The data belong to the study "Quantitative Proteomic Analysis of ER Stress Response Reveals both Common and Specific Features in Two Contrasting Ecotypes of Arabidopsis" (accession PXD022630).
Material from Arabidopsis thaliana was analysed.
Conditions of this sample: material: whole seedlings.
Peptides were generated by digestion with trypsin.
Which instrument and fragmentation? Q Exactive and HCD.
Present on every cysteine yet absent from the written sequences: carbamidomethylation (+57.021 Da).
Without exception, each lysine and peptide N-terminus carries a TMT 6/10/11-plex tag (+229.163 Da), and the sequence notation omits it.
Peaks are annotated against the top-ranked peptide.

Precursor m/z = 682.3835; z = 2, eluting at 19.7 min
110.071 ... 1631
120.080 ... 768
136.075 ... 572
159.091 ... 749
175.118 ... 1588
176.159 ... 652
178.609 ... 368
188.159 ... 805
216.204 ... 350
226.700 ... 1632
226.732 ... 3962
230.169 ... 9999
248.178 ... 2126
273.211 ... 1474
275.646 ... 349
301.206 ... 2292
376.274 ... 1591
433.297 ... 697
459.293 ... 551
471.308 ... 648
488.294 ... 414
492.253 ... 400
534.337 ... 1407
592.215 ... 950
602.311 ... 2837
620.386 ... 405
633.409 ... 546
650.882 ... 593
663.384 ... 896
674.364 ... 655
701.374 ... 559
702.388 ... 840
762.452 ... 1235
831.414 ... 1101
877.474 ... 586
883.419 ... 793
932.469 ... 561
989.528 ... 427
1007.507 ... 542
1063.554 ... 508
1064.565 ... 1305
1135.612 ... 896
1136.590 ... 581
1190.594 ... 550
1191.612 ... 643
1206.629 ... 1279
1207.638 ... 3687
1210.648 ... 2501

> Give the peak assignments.
159.091	imm(W)
230.169	intact tag
273.211	a1
301.206	b1
376.274	y1
433.297	y2
459.293	a2
534.337	y3
602.311	b3
663.384	y4
701.374	b4
762.452	y5
877.474	y6
1063.554	y7

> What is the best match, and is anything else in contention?
AWDVETGK (confident)

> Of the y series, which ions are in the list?
y1, y2, y3, y4, y5, y6 and y7.

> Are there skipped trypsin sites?
Zero.

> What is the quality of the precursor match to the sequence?
The m/z should be 682.3847 in theory, so the error is -1.8 ppm.